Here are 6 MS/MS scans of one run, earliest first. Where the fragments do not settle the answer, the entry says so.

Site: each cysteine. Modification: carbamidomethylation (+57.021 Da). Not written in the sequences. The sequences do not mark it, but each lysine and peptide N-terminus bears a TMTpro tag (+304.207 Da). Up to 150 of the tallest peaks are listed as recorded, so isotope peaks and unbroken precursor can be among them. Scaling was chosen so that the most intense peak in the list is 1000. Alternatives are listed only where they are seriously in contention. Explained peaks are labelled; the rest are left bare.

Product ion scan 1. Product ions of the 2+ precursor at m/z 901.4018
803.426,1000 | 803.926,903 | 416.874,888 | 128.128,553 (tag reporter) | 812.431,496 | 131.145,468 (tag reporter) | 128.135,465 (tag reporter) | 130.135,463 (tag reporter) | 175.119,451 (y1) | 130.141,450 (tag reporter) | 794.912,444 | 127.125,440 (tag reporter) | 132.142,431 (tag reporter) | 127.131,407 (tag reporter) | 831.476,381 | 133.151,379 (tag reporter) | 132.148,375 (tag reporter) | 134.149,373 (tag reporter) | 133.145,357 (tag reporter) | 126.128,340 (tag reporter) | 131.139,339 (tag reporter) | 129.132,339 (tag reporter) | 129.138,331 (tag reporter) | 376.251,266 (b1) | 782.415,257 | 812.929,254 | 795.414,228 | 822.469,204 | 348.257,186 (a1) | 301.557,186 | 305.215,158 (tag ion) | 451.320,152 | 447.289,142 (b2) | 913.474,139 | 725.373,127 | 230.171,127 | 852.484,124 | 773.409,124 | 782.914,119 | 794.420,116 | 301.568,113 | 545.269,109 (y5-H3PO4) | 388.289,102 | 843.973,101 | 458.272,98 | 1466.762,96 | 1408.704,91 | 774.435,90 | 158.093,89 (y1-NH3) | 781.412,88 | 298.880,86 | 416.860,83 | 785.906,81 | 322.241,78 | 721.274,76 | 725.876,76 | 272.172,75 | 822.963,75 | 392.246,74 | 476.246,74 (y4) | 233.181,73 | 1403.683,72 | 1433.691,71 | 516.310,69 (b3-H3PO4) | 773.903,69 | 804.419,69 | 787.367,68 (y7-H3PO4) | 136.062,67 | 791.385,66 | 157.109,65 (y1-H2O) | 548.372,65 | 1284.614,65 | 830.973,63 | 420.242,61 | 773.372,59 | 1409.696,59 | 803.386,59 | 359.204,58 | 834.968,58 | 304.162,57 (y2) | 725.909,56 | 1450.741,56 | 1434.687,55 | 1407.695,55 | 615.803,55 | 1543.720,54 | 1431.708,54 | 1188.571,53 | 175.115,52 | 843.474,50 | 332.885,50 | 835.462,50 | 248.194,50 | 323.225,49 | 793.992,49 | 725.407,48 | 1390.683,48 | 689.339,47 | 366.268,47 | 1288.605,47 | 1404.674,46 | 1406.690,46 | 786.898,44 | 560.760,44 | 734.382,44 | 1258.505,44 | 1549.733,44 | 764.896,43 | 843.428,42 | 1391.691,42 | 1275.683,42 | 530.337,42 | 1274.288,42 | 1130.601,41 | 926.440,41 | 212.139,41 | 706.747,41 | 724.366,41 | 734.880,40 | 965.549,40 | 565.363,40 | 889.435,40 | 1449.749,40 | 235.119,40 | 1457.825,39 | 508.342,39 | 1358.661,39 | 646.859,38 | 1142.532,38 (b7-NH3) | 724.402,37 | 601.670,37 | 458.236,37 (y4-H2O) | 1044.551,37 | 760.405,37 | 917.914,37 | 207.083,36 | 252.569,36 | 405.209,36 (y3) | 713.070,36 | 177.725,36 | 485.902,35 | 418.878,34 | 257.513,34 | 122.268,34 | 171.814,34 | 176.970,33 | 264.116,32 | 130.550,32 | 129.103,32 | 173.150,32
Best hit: AAS[Phospho]FRQNS[Phospho]ATER
Estimated probability: 0.85
Not ruled out: AAS[Phospho]FRQNSAT[Phospho]ER, 0.05
Bond coverage: 6 of 11

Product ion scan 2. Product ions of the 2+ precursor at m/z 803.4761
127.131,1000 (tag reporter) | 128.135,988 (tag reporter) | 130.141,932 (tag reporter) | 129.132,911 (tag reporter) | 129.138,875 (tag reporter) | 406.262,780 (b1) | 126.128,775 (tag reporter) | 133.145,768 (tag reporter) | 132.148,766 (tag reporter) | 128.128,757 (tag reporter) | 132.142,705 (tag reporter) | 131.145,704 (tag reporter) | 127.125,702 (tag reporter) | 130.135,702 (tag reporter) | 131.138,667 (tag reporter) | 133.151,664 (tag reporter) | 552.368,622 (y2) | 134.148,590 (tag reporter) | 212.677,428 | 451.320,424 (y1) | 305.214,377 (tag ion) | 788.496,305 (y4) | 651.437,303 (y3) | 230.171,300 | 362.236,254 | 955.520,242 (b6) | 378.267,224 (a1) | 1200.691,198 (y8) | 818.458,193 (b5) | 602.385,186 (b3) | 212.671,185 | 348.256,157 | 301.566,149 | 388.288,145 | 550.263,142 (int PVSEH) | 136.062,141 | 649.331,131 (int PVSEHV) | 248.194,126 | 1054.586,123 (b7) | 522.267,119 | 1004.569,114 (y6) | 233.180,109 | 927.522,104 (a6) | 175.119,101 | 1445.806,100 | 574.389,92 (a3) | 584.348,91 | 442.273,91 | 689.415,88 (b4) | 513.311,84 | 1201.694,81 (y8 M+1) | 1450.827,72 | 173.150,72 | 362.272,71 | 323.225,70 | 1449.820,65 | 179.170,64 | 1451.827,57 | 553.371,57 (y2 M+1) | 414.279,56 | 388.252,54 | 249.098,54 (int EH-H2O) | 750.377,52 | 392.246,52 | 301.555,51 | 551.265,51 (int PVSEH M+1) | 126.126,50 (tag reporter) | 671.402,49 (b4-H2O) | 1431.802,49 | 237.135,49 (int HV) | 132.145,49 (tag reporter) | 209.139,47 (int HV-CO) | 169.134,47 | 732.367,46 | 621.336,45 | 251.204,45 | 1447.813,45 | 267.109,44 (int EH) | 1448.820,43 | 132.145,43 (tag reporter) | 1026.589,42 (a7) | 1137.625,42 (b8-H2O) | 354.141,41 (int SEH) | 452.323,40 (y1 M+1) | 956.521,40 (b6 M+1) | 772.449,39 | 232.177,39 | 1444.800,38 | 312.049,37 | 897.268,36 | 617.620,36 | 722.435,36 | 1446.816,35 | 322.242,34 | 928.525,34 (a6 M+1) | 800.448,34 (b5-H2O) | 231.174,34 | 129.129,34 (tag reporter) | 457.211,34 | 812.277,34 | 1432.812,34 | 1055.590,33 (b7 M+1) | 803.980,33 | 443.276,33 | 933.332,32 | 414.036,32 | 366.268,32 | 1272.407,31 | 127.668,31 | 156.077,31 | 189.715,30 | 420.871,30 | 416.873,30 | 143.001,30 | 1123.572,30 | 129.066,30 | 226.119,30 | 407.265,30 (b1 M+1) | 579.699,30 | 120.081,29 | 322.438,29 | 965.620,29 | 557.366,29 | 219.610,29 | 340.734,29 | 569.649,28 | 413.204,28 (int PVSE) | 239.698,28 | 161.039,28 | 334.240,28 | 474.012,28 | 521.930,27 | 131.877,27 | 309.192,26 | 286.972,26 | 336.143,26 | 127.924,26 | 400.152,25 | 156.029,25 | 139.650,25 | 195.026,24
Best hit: TPVSEHVTK
Estimated probability: 0.99
Not ruled out: none found
Bond coverage: 7 of 8

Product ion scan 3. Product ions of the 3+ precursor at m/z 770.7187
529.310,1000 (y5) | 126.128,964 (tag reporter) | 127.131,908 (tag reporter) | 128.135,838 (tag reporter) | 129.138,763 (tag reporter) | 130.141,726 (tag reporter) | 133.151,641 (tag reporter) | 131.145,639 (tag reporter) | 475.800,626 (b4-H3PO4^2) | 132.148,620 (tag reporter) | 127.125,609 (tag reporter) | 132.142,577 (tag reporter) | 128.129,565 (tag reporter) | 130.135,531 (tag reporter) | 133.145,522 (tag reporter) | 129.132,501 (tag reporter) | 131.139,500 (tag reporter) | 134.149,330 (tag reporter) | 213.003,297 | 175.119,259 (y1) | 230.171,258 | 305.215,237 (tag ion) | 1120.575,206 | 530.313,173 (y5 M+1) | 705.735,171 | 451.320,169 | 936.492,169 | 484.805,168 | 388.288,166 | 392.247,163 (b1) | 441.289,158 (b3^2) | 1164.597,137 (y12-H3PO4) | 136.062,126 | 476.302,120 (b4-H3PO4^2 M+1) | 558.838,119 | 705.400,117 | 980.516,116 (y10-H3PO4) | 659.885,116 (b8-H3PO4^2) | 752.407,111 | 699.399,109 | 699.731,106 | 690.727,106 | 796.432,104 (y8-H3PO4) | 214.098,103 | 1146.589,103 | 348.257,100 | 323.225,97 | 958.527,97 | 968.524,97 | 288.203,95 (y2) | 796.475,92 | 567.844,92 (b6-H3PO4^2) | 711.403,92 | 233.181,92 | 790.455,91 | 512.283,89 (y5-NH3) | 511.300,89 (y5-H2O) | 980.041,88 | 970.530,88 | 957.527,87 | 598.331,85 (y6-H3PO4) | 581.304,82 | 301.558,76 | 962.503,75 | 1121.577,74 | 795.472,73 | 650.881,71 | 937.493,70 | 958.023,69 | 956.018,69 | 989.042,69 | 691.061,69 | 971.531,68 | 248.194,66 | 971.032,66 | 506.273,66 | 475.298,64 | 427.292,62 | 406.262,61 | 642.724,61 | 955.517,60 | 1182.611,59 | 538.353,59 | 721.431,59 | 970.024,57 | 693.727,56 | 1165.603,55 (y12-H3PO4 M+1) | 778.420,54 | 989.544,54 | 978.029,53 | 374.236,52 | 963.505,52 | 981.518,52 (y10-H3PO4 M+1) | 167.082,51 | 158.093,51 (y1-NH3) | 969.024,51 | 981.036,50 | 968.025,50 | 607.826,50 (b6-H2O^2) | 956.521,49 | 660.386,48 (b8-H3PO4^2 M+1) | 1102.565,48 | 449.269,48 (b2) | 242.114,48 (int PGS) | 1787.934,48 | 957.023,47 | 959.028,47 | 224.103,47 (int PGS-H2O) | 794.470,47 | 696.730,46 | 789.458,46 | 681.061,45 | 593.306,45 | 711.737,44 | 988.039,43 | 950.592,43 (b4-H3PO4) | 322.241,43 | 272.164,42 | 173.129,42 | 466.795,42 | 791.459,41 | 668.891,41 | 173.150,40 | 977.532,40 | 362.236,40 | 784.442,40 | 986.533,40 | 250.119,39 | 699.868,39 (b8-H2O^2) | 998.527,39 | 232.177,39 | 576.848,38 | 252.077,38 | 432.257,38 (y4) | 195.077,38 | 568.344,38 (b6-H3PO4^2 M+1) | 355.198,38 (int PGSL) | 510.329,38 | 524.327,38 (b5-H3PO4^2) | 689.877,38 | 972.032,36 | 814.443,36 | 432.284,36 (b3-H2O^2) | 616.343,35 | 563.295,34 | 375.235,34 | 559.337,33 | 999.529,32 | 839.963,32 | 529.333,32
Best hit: SGKS[Phospho]PSPSPTS[Phospho]PGSLR
Estimated probability: 0.90
Not ruled out: SGKS[Phospho]PS[Phospho]PSPTSPGSLR, 0.05
Bond coverage: 7 of 15

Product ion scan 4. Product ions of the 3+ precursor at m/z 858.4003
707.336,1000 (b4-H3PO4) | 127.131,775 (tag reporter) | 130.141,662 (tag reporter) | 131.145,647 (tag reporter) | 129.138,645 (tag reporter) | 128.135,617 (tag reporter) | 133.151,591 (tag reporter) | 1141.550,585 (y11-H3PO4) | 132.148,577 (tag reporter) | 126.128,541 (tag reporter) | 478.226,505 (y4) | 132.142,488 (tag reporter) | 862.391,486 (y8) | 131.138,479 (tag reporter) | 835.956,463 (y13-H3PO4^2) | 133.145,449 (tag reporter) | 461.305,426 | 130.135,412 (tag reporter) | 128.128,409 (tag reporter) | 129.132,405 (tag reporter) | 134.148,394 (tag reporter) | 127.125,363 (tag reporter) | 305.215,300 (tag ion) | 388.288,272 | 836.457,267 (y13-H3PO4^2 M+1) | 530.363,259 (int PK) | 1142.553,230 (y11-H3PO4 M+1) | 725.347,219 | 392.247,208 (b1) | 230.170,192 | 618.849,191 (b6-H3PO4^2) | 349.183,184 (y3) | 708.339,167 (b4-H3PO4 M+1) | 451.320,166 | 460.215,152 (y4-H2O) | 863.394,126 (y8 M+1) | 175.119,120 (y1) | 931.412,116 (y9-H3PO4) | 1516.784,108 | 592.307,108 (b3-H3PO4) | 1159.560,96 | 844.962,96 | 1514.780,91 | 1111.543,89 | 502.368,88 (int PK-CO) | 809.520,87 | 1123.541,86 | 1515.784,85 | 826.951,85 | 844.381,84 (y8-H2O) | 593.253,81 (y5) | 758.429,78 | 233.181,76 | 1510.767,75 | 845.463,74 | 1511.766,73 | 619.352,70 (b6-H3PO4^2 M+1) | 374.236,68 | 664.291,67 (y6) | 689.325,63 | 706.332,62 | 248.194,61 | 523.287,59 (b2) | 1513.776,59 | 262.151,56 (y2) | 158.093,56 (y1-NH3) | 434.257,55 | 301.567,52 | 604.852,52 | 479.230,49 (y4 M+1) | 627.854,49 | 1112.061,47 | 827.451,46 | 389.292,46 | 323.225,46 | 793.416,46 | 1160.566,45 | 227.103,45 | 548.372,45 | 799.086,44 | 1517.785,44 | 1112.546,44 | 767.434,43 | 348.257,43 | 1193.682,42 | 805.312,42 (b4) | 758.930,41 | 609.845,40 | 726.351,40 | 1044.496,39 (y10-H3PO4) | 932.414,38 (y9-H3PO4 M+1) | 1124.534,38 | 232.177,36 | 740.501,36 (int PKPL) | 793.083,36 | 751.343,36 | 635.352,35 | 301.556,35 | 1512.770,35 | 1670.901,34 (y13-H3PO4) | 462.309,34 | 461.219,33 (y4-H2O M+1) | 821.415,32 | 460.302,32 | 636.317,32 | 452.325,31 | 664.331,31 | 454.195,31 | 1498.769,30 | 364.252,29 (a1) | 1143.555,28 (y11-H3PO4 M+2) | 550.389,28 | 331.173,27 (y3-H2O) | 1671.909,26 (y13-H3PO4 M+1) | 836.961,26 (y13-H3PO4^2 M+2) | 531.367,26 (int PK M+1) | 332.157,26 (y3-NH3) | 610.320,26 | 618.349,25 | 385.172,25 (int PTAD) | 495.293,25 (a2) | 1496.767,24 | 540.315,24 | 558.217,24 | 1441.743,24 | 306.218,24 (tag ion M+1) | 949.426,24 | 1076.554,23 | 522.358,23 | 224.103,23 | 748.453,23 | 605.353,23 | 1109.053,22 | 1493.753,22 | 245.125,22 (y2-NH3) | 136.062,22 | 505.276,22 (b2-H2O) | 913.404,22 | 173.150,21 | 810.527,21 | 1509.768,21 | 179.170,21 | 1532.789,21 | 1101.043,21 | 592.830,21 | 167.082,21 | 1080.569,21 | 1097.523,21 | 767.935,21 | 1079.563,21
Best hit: SMS[Phospho]DPKPLS[Phospho]PTADESSR
Estimated probability: 0.99
Not ruled out: none found
Bond coverage: 10 of 16

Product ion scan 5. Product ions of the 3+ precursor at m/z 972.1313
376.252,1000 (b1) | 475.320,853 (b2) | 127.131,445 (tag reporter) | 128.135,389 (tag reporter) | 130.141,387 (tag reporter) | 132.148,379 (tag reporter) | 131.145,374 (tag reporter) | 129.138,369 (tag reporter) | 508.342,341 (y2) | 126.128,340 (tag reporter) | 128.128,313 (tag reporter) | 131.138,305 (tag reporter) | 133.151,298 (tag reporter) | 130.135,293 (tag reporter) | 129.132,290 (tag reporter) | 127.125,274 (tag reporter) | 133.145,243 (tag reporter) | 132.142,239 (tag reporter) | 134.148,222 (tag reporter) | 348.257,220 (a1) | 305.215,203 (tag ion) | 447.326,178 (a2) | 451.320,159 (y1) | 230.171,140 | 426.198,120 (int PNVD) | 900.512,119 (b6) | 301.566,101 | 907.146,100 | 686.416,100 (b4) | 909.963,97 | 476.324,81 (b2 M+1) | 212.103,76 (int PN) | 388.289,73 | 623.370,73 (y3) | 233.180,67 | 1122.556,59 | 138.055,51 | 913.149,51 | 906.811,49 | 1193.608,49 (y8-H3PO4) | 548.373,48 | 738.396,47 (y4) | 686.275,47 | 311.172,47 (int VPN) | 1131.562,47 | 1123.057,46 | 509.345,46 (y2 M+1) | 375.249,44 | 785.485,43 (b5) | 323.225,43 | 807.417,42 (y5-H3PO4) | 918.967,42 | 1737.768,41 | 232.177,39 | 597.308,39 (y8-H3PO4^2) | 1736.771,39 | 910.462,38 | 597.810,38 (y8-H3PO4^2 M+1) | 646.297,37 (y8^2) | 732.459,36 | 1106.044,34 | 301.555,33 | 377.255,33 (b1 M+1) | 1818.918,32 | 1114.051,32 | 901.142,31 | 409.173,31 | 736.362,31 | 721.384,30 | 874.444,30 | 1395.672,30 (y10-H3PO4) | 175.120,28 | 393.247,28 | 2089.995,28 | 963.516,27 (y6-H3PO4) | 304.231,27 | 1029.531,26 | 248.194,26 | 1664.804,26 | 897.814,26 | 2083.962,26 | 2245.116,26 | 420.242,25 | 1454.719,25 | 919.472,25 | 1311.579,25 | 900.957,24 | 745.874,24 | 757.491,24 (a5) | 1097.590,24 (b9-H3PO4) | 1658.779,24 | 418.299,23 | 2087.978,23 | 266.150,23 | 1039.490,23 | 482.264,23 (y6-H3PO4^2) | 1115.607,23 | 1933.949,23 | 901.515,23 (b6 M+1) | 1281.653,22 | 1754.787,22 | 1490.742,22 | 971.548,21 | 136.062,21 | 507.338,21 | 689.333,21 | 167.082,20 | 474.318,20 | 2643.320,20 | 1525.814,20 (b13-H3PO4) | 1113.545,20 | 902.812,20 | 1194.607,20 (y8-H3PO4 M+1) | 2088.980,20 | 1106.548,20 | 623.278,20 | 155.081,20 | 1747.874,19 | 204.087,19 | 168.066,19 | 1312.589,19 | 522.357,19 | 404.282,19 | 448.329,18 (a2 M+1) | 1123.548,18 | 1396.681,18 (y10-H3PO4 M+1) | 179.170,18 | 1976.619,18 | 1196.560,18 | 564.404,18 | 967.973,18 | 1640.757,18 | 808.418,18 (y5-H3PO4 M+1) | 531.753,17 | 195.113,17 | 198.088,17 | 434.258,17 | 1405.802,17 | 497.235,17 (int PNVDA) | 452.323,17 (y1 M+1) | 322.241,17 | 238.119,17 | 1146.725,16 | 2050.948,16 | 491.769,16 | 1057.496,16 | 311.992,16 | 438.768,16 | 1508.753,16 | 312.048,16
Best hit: AVPNVDAGS[Phospho]IISDTERS[Phospho]DDGK
Estimated probability: 0.65
Not ruled out: AVPNVDAGSIIS[Phospho]DTERS[Phospho]DDGK, 0.35

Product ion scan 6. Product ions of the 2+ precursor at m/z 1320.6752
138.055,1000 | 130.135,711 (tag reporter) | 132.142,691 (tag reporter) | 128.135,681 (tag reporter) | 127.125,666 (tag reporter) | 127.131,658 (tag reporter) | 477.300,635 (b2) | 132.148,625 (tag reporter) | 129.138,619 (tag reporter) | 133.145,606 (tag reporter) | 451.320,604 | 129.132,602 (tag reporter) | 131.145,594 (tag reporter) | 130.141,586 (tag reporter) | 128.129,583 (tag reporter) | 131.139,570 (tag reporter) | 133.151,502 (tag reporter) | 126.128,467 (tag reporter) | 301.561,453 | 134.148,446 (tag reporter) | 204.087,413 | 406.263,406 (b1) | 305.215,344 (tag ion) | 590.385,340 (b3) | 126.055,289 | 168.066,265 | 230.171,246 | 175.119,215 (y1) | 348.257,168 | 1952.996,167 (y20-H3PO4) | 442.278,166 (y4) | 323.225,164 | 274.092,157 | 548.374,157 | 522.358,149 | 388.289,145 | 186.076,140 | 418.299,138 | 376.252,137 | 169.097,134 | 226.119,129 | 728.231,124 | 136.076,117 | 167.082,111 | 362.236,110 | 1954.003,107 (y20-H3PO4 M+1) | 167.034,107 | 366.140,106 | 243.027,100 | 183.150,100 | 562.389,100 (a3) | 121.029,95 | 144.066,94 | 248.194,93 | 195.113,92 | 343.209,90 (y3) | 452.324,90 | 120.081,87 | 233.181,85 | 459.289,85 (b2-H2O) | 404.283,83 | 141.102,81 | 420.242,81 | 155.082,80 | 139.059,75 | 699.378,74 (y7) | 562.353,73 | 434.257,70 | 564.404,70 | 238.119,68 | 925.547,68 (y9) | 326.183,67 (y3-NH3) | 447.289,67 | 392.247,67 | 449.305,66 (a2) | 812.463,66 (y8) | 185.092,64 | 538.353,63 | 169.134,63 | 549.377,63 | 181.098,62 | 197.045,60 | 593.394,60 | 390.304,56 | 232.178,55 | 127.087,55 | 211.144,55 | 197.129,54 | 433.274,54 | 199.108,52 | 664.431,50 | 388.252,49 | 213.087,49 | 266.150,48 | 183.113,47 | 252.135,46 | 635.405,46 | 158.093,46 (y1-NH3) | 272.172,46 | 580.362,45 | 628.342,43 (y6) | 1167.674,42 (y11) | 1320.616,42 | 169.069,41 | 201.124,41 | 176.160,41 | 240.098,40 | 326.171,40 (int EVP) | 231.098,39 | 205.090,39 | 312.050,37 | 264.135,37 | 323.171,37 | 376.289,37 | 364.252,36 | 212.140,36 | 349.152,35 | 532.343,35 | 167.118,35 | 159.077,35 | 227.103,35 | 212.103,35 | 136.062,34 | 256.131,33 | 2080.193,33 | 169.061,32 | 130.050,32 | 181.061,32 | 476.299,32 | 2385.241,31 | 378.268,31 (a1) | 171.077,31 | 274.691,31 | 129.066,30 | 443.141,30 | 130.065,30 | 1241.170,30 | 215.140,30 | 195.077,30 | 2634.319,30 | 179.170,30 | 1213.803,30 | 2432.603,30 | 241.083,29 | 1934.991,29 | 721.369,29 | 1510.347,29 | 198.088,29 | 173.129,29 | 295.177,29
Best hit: TALPT[Phospho]SGSSTGELELLAGEVPAR
Estimated probability: 0.40
Not ruled out: TALPTS[Phospho]GSSTGELELLAGEVPAR, 0.30; TALPTSGS[Phospho]STGELELLAGEVPAR, 0.15; TALPTSGSS[Phospho]TGELELLAGEVPAR, 0.05

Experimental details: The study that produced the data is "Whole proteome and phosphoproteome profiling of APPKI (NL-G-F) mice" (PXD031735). In terms of species, the sample is from Mus musculus. Sample conditions: material: brain. Cleavage enzyme: trypsin. Data were collected with HCD fragmentation on Q Exactive HF.